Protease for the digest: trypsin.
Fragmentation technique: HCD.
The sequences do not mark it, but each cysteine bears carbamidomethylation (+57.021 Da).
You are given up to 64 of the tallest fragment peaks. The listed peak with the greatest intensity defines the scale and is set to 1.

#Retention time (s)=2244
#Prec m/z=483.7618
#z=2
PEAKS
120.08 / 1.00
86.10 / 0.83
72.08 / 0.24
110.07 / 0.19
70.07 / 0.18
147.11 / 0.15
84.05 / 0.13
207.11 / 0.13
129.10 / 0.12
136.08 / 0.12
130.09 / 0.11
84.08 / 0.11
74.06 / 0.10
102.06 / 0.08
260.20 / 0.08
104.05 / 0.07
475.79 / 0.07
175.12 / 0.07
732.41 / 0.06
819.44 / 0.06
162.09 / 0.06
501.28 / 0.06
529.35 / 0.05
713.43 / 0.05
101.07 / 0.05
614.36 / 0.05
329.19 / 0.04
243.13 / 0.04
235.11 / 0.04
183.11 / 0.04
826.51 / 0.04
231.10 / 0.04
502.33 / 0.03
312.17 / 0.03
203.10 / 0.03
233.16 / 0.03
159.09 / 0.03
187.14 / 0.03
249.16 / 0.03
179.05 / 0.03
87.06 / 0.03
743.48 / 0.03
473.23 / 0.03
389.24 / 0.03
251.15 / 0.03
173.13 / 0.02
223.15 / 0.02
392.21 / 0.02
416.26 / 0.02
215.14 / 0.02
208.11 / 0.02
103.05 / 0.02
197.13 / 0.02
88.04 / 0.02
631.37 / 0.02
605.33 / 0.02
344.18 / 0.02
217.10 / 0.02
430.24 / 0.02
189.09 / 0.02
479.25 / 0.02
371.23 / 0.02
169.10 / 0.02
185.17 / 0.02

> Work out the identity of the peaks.
Imm-T (74.06) | Imm-E-H2O (84.05) | Imm-K-NH3 (84.08) | Imm-L/I (86.10) | Imm-E (102.06) | Imm-F (120.08) | y1-H2O (129.10) | y1-NH3 (130.09) | y1 (147.11) | ST internal (189.09) | TE-CO internal (203.10) | a2 (207.11) | EL-CO internal (215.14) | b2-H2O (217.10) | TE internal (231.10) | b2 (235.11) | EL internal (243.13) | y2 (260.20) | TEL internal (344.18) | y3-H2O (371.23) | y3 (389.24) | TELE internal (473.23) | y5 (631.37) | y6 (732.41) | y7 (819.44)

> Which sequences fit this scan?
FSTELELK [99%]
Likely co-fragmented peptide: LNGTVHLVIATPGR (3+), giving y1 (175.12) | y3 (329.19) | y4 (430.24) | y5 (501.28) | y6 (614.36) | y7 (713.43) | y8 (826.51)